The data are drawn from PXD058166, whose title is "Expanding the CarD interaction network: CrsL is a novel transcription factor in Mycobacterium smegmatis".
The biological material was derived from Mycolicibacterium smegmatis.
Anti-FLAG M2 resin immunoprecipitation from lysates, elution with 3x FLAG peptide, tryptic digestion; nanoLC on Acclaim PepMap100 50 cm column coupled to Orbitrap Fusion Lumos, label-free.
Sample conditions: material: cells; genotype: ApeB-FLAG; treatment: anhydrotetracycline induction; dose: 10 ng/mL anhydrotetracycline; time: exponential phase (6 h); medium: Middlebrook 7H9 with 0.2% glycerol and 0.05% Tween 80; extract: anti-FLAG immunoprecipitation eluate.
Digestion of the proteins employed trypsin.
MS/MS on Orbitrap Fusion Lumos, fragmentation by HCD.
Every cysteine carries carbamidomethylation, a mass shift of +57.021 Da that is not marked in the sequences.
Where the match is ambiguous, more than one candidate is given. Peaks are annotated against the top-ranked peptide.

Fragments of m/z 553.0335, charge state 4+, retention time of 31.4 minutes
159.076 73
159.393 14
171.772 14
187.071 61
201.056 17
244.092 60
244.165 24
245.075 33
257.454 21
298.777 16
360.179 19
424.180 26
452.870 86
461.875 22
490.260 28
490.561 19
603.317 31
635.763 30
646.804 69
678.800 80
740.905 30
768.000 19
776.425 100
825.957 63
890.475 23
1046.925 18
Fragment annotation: y4 490.260, y13(2+) 740.905, y14(2+) 776.425, y15(2+) 825.957, y16(2+) 890.475, b2 187.071, b3 244.092, a2 159.076, int. DE 245.075
Shortlist:
  DAGADEVADAHVDKIIVTQNK (fairly confident, 90%)
Modifications: none | Molecular formula: C93H153N27O35 | Calculated mass: 2208.1022 Da | Mass error: +1.2 ppm | Bond coverage: 7 of 20 | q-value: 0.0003 | Order taken from the database: D1-A2, A4-D5, D9-V17, T18-K21